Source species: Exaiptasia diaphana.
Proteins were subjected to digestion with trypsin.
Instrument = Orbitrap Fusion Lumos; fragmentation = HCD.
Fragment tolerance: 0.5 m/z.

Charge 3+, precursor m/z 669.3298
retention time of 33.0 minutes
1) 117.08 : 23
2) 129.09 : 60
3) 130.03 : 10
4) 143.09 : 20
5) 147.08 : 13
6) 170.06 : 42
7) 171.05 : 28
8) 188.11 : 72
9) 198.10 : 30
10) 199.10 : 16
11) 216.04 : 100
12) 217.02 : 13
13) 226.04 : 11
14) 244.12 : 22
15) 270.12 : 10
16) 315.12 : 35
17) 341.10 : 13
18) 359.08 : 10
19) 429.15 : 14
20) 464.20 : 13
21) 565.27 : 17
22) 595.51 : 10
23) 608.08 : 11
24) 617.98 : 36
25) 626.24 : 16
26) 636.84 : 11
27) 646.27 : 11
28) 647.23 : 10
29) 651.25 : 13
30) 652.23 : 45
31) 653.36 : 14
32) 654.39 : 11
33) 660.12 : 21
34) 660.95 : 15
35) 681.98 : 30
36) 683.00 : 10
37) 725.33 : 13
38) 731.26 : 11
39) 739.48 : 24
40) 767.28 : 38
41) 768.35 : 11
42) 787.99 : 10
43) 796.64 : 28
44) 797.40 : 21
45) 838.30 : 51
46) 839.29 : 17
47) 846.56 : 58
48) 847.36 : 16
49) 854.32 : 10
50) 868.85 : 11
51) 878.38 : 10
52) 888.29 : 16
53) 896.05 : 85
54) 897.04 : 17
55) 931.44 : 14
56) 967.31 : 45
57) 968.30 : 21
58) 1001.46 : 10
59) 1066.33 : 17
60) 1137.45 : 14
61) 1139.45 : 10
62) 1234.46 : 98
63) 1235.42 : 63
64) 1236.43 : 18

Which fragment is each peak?
464.20 [y4]; 565.27 [y5 +T]; 652.23 [y6 +S]; 767.28 [y7 +D]; 838.30 [y8 +A]; 967.31 [y9 +E]; 1066.33 [y10 +V]; 1137.45 [y11 +A]; 1234.46 [y12 +P]; 617.98 [y12(2+)]; 681.98 [y13(2+) +K]; 739.48 [y14(2+) +D]; 846.56 [y16(2+) +VD]; 896.05 [y17(2+) +V]; 931.44 [y18(2+) +A]; 216.04 [b2 +[Carbamidomethyl]-SA]; 315.12 [b3 +V]; 787.99 [y15-18(2+)]; 198.10 [b2-18]; 626.24 [b6-18]; 117.08 [a1]; 188.11 [a2]; 653.36 [y6 isotope]; 768.35 [y7 isotope]; 839.29 [y8 isotope]; 968.30 [y9 isotope]; 1235.42 [y12 isotope]

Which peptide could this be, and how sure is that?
{"[Carbamidomethyl]-SAVVDDKPAVEADSTTTSR": "fairly confident"}

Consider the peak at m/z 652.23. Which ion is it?
m/z 652.23 is identified as y6, representing the last 6 residues (STTTSR), charge 1+.

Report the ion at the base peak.
The signal at m/z 216.04 corresponds to b2, namely the first 2 residues (SA), charge 1+.